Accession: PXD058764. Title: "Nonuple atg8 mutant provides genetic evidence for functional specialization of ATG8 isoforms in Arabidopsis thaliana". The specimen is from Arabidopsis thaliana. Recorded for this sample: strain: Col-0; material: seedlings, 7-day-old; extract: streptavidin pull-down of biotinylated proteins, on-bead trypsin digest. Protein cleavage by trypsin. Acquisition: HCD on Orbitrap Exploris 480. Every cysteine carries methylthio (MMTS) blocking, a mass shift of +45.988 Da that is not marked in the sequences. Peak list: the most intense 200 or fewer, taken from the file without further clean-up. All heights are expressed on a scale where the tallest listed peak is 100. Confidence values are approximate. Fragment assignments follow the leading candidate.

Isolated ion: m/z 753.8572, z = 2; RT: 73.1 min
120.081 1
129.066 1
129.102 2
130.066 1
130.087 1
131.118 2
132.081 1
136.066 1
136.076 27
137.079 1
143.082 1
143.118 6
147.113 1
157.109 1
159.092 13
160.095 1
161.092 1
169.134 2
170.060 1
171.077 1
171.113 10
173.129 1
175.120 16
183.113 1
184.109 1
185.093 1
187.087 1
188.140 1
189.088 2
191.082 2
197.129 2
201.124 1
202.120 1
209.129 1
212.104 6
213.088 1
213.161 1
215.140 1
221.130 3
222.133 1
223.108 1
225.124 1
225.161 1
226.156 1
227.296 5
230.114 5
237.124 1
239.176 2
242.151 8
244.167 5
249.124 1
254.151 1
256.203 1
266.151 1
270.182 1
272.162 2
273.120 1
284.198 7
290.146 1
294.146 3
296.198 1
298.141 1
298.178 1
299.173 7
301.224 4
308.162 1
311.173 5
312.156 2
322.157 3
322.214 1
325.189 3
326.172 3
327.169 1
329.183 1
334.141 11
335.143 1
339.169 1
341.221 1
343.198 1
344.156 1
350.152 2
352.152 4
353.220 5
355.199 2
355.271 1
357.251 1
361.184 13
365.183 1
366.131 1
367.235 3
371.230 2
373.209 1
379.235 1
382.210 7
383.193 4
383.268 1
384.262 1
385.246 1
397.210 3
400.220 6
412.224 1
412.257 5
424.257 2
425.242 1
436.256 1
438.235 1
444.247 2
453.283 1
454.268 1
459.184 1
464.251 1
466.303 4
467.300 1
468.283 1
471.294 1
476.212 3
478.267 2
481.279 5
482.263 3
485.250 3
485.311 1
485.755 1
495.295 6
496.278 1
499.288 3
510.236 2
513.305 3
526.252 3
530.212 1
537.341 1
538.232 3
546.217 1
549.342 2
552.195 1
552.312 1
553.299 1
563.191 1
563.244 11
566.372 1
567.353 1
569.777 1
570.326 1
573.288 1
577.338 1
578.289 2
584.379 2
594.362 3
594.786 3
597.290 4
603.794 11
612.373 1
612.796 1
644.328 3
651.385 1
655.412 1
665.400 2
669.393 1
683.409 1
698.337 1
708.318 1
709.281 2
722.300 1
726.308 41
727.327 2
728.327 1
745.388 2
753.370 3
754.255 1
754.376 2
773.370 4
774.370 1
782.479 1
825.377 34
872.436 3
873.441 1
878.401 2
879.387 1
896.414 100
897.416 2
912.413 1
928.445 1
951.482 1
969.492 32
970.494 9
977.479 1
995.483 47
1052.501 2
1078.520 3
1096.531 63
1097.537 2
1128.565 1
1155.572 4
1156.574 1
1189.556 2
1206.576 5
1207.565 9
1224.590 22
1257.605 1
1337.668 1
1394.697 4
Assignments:
m/z 129.102: y1-H2O
m/z 130.087: y1-NH3
m/z 136.076: Imm-Y
m/z 137.079: Imm-Y isotope
m/z 147.113: y1
m/z 159.092: Imm-W
m/z 160.095: Imm-W isotope
m/z 161.092: a2
m/z 171.077: b2-H2O
m/z 189.088: b2
m/z 226.156: y2-H2O
m/z 244.167: y2
m/z 334.141: b3-H2O
m/z 335.143: b3-H2O isotope
m/z 352.152: b3
m/z 355.199: y3-H2O
m/z 373.209: y3
m/z 444.247: y4
m/z 485.250: y9 2+
m/z 485.755: y9 2+ isotope
m/z 510.236: a4
m/z 538.232: b4
m/z 569.777: y10-NH3 2+
m/z 573.288: y5
m/z 578.289: y10 2+
m/z 644.328: y6
m/z 773.370: y7
m/z 774.370: y7 isotope
m/z 872.436: y8
m/z 873.441: y8 isotope
m/z 951.482: y9-H2O
m/z 969.492: y9
m/z 970.494: y9 isotope
m/z 1155.572: y10
m/z 1156.574: y10 isotope
Potential peptides:
* TSYWPVEAEAEPK: almost certain
Mods: none; Precursor mass error: -2.6 ppm; Explained intensity: 18%; Bond coverage: 11 of 12; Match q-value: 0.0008; Stretches of unproven order: T1-S2